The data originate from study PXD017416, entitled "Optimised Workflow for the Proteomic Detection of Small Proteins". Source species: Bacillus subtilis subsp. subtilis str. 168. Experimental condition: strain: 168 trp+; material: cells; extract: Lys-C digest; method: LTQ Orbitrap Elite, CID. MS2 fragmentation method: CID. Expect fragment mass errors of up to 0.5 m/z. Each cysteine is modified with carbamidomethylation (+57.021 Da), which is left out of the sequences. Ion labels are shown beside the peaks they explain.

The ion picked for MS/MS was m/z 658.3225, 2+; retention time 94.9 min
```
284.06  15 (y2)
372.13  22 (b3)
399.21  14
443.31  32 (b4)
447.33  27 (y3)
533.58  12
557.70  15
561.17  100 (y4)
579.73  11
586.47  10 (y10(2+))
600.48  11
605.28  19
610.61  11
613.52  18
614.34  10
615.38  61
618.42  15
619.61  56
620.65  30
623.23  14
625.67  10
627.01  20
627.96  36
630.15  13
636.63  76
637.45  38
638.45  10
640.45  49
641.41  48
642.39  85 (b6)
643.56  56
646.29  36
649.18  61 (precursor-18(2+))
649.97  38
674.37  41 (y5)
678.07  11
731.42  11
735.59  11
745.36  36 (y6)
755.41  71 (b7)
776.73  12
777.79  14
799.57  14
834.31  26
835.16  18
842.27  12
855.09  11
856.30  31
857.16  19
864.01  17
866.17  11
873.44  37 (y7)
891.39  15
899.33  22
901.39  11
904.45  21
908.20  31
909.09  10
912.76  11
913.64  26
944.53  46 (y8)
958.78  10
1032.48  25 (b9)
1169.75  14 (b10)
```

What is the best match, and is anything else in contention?
(+43.01)-TNLAQALNYHQ [highly likely]

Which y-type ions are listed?
y2, y3, y4, y5, y6, y7, y8 and y10.

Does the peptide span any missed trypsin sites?
Count: 0.

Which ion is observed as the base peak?
m/z 561.17 is due to y4, that is, the last 4 residues (NYHQ), charge 1+.

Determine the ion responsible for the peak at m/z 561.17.
m/z 561.17 represents y4, namely the last 4 residues (NYHQ), charge 1+.